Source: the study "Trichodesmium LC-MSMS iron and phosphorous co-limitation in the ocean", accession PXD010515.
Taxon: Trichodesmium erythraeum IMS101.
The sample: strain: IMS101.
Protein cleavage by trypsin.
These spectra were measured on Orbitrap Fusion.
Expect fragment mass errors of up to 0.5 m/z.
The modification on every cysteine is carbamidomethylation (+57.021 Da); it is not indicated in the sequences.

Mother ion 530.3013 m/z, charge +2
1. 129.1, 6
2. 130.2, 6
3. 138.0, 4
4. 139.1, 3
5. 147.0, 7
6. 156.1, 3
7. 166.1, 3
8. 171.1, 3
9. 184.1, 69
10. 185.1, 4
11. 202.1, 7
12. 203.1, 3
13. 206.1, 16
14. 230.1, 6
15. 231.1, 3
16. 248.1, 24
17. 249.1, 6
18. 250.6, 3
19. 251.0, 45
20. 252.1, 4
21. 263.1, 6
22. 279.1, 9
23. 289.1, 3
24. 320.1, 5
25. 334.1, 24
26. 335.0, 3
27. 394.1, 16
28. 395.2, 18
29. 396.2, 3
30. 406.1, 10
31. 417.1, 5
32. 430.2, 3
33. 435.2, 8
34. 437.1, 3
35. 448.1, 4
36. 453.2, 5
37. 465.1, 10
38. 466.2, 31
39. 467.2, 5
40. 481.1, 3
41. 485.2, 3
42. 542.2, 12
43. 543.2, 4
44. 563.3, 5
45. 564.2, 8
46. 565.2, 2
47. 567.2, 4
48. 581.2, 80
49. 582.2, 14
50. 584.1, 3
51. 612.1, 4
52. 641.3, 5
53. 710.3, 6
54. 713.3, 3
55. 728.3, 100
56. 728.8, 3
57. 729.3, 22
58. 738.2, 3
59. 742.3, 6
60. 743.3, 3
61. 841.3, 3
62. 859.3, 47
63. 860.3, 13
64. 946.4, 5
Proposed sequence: IGFTVGPVNR (90%)
Elemental formula: C48H78N14O13; Calculated mass: 1058.5873 Da; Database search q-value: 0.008; Neutral mass: 1058.588 Da; Residues the ladder does not order: P7-V8, N9-R10
Labelled peaks: 542.2: y5 | 742.3: y7 | 946.4: y9 | 641.3: y6 | 543.2: y5 M+1 | 289.1: y2 | 485.2: y4 | 171.1: b2 | 743.3: y7 M+1